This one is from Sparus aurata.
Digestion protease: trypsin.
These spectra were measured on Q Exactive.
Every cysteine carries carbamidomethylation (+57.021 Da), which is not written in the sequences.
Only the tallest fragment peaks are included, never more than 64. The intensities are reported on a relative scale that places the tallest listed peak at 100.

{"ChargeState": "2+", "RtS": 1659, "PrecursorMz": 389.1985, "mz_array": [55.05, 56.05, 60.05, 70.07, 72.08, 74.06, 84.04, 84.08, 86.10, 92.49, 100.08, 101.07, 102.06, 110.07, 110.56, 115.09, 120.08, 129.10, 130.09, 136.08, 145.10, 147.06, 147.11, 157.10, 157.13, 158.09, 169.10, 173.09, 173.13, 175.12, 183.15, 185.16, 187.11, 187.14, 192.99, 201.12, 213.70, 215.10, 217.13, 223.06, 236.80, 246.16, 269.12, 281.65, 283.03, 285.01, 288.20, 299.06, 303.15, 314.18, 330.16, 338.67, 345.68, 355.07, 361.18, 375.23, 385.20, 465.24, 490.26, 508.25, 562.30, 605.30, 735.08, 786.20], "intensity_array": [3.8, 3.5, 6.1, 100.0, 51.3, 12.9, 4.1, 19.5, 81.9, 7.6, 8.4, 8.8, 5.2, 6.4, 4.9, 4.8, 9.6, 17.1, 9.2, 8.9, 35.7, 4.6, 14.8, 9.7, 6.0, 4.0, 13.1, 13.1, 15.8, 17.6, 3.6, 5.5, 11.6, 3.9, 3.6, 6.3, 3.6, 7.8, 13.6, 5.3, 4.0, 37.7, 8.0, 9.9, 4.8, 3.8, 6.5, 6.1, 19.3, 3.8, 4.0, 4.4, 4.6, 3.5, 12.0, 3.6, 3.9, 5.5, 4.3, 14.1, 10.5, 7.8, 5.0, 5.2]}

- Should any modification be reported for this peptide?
  No, nothing to report.

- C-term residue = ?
  Arginine, R.

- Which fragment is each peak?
  70.07 is imm P, 246.16 is y(2), 145.10 is a(2), 303.15 is y(5)^2, 175.12 is y(1), 508.25 is y(4), 173.09 is b(2), 74.06 is a(1), 361.18 is y(3), 120.08 is imm F, 605.30 is y(5), 338.67 is y(6)^2, 330.16 is y(6)-NH3^2, 158.09 is y(1)-NH3

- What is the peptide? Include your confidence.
  TAPFDAR
Estimated confidence: 0.99

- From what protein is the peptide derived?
  Cytochrome c oxidase subunit 6B1 (LOC115567266, A0A671WAR2), residues 66 to 72 (other genes whose proteins hold it: 5).

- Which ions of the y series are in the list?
  y1, y2, y3, y4, y5 and y6.

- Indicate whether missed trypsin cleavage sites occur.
  The peptide contains none.